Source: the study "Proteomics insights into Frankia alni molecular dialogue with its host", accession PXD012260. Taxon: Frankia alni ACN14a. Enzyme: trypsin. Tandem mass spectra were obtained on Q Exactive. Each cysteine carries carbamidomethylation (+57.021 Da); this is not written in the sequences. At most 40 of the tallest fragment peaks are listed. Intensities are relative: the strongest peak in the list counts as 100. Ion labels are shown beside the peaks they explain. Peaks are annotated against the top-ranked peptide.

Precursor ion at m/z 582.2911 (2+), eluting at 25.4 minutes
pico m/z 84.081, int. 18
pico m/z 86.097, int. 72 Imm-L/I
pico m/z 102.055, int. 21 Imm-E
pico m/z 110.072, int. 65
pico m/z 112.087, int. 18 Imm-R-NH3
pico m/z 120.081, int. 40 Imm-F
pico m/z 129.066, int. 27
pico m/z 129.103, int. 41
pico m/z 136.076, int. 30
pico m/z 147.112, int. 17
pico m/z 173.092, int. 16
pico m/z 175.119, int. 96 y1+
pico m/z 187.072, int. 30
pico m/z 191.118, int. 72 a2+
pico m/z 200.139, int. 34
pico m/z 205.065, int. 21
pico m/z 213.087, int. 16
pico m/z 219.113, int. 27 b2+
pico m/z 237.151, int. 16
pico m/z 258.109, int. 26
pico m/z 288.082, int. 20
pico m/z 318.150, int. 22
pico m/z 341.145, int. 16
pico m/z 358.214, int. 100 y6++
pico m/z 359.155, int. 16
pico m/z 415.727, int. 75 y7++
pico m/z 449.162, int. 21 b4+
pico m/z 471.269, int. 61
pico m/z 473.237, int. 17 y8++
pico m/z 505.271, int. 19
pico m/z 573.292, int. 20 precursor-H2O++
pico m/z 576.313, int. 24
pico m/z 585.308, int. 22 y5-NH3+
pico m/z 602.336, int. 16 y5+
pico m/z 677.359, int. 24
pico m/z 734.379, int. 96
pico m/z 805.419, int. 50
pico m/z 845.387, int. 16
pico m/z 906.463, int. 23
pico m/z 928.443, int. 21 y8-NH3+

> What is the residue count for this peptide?
The peptide has 10 residues.

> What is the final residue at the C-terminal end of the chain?
Residue: arginine (R).

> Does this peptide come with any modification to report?
Negative.

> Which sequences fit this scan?
* AFDDIEAARR (95%)

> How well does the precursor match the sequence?
The m/z calculates to 582.2938, so the error is -4.7 ppm.

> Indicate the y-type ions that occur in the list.
y1, y5, y6, y7 and y8.

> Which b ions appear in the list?
b2 and b4.

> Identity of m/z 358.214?
The signal at m/z 358.214 corresponds to y6++, namely the last 6 residues (IEAARR), charge 2+.